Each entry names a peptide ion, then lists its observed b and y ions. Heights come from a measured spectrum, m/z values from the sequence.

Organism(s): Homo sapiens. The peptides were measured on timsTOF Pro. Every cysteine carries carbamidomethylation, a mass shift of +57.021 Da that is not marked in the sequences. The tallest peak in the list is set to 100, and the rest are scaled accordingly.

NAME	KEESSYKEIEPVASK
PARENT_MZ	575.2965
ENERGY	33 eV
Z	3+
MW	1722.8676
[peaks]
m/z 305.182 intensidad 61 y3
m/z 404.250 intensidad 13 y4
m/z 474.219 intensidad 42 b4
m/z 491.230 intensidad 71 b8++
m/z 500.787 intensidad 50 y9++
m/z 501.303 intensidad 100 y5
m/z 561.251 intensidad 55 b5
m/z 612.293 intensidad 56 b10++
m/z 630.346 intensidad 29 y6
m/z 710.354 intensidad 58 b12++
m/z 724.315 intensidad 36 b6
m/z 733.872 intensidad 54 y13++
m/z 743.430 intensidad 62 y7
m/z 789.388 intensidad 30 b14++
m/z 798.394 intensidad 42 y14++
m/z 852.410 intensidad 21 b7
m/z 872.472 intensidad 36 y8
m/z 1000.567 intensidad 24 y9

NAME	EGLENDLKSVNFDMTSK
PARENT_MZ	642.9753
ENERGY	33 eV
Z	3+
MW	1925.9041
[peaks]
m/z 466.233 intensidad 81 y4
m/z 581.260 intensidad 47 y5
m/z 635.329 intensidad 100 y11++
m/z 728.328 intensidad 21 y6
m/z 731.346 intensidad 64 b13++
m/z 749.864 intensidad 64 y13++
m/z 814.385 intensidad 94 y14++
m/z 842.371 intensidad 41 y7
m/z 870.927 intensidad 41 y15++
m/z 1028.472 intensidad 21 y9

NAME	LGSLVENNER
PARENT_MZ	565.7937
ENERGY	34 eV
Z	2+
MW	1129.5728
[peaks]
m/z 371.229 intensidad 60 b4
m/z 418.204 intensidad 53 y3
m/z 532.247 intensidad 45 y4
m/z 661.290 intensidad 100 y5
m/z 760.358 intensidad 60 y6
m/z 873.442 intensidad 39 y7
m/z 960.474 intensidad 35 y8
m/z 1017.496 intensidad 30 y9

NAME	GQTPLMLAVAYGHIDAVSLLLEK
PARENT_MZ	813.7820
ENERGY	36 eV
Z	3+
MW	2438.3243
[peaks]
m/z 389.239 intensidad 44 y3
m/z 615.408 intensidad 53 y5
m/z 619.361 intensidad 50 y11++
m/z 702.440 intensidad 45 y6
m/z 801.508 intensidad 28 y7
m/z 814.456 intensidad 34 y15++
m/z 872.545 intensidad 48 y8
m/z 906.517 intensidad 62 y17++
m/z 969.511 intensidad 67 b19++
m/z 1028.579 intensidad 100 y19++
m/z 1077.106 intensidad 48 y20++
m/z 1100.656 intensidad 31 y10
m/z 1127.629 intensidad 47 y21++

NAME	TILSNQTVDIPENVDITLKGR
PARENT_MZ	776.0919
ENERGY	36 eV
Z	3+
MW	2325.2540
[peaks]
m/z 360.235 intensidad 59 y3
m/z 415.255 intensidad 57 b4
m/z 529.298 intensidad 68 b5
m/z 574.367 intensidad 14 y5
m/z 621.346 intensidad 76 y11++
m/z 657.357 intensidad 69 b6
m/z 687.451 intensidad 100 y6
m/z 735.402 intensidad 55 y13++
m/z 784.936 intensidad 35 y14++
m/z 802.478 intensidad 52 y7
m/z 835.460 intensidad 61 y15++
m/z 899.489 intensidad 49 y16++
m/z 956.510 intensidad 48 y17++
m/z 972.500 intensidad 35 b9
m/z 1000.026 intensidad 39 y18++
m/z 1015.589 intensidad 12 y9
m/z 1048.068 intensidad 80 b19++
m/z 1056.568 intensidad 34 y19++
m/z 1085.584 intensidad 61 b10
m/z 1144.632 intensidad 30 y10
m/z 1241.685 intensidad 49 y11
m/z 1354.769 intensidad 45 y12
m/z 1469.796 intensidad 45 y13

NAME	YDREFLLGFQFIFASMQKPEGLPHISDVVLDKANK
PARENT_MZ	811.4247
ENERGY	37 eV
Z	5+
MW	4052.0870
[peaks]
m/z 412.701 intensidad 52 b6++
m/z 435.199 intensidad 63 b3
m/z 460.288 intensidad 53 y4
m/z 564.241 intensidad 86 b4
m/z 635.317 intensidad 95 b10++
m/z 669.872 intensidad 64 y12++
m/z 688.399 intensidad 56 y6
m/z 708.851 intensidad 81 b11++
m/z 711.310 intensidad 75 b5
m/z 718.399 intensidad 97 y13++
m/z 787.467 intensidad 7 y7
m/z 803.452 intensidad 55 y15++
m/z 824.394 intensidad 65 b6
m/z 886.536 intensidad 52 y8
m/z 916.499 intensidad 37 y17++
m/z 937.478 intensidad 100 b7
m/z 994.499 intensidad 77 b8
m/z 1088.595 intensidad 60 y10
m/z 1141.568 intensidad 30 b9
m/z 1262.665 intensidad 92 y23++
m/z 1269.626 intensidad 69 b10

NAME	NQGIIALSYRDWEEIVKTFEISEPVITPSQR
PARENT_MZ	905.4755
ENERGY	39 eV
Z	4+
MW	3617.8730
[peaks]
m/z 413.214 intensidad 80 b4
m/z 449.261 intensidad 100 y8++
m/z 487.262 intensidad 69 y4
m/z 588.310 intensidad 58 y5
m/z 701.394 intensidad 52 y6
m/z 773.886 intensidad 51 b13++
m/z 897.515 intensidad 45 y8
m/z 1113.590 intensidad 43 y10
m/z 1688.893 intensidad 7 y29++